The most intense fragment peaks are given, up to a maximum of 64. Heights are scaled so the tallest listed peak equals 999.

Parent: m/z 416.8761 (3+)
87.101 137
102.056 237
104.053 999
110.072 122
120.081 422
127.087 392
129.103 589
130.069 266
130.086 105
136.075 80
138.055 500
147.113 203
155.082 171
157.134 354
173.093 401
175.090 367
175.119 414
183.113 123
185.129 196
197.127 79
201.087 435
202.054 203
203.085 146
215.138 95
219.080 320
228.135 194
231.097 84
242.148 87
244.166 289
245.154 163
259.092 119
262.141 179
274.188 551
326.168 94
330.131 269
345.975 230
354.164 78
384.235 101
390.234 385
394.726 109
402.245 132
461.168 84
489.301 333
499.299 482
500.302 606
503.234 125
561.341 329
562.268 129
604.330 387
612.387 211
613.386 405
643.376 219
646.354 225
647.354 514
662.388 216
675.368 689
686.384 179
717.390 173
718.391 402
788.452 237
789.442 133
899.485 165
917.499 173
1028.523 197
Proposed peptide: MAEELADVKDK - 99%
Elemental formula: C52H89N13O20S; Precursor mass error: -0.2 ppm; Share of listed intensity explained: 35%; Bond coverage: 9 of 10; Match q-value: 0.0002; Observed mass: 1247.606 Da; Stretches of unproven order: M1-A2
Fragment matches: immonium E 102.056; immonium M 104.053; y(1)-H2O 129.103; y(1)-NH3 130.086; y(1) 147.113; a(2) 175.090; b(2) 203.085; y(4)²⁺ 245.154; y(2) 262.141; AEE internal 330.131; y(3) 390.234; y(7)²⁺ 394.726; b(4) 461.168; y(4) 489.301; y(5) 604.330; y(6) 675.368; y(7) 788.452; y(8)-H2O 899.485; y(8) 917.499; y(9)-H2O 1028.523

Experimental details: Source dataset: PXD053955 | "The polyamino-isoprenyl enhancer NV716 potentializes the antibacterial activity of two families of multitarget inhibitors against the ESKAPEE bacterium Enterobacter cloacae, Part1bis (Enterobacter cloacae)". The sample was taken from Enterobacter cloacae. Recorded for this sample: strain: ATCC 23355; material: cell lysate; extract: streptavidin enrichment of click-labelled proteins. Proteolysis was carried out with trypsin. What were the spectra measured on? Q Exactive Plus. Multiply charged fragments may be listed at their singly charged m/z, since the data were charge-deconvoluted.